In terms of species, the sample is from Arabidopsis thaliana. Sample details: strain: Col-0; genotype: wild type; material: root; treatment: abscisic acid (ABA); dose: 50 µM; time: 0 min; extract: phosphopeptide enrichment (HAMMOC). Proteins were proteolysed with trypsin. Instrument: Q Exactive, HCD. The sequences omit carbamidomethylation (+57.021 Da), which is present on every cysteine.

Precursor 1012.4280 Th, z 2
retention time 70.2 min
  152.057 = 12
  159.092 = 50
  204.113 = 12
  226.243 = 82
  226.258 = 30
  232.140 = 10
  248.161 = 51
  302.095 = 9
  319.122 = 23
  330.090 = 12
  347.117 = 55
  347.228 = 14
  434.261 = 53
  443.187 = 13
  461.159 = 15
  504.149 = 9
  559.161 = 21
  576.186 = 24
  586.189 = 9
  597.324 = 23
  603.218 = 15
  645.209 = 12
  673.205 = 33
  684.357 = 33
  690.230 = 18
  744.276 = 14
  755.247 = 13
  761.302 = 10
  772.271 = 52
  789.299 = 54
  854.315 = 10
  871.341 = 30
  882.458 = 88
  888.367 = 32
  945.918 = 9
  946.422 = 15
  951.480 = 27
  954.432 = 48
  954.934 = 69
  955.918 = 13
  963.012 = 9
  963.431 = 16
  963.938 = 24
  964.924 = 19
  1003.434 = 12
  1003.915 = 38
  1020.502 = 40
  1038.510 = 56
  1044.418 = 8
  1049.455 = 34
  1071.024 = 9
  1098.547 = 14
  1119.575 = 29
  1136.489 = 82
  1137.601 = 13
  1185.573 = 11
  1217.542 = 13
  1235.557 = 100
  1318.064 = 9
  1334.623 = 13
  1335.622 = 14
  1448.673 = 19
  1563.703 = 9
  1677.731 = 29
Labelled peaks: 248.161 = y2 +TK | 347.228 = y3 +V | 434.261 = y4 +S | 597.324 = y5 +Y | 684.357 = y6 +S | 882.458 = y8 +PT | 1049.455 = y9 +S[+79.9663] | 1136.489 = y10 +S | 1235.557 = y11 +V | 1334.623 = y12 +V | 1448.673 = y13 +N | 1563.703 = y14 +D | 1677.731 = y15 +N | 347.117 = b2 +WC | 461.159 = b3 +N | 576.186 = b4 +D | 690.230 = b5 +N | 789.299 = b6 +V | 888.367 = b7 +V | 951.480 = y9-H3PO4 | 1038.510 = y10-H3PO4 | 1217.542 = y11-H2O | 559.161 = b4-NH3 | 673.205 = b5-NH3 | 772.271 = b6-NH3 | 871.341 = b7-NH3 | 1044.418 = b9-H3PO4 | 319.122 = a2 | 761.302 = a6 | 963.431 = prec-H3PO4²⁺ | 1003.915 = prec-NH3²⁺ | 443.187 = internal-NDNV | 504.149 = internal-CNDN | 159.092 = W immonium | 963.938 = prec-H3PO4²⁺ isotope | 1335.622 = y12 isotope
Sequence: WCNDNVVSS[+79.9663]PTSYSVTK
Reliability: firm, 98%
Modified residues: phosphorylation on S9
Elemental formula: C83H127N22O33PS
Theoretical neutral mass: 2022.8394 Da
Mass error: +1.0 ppm
Intensity explained: 68%
Neutral mass: 2022.841 Da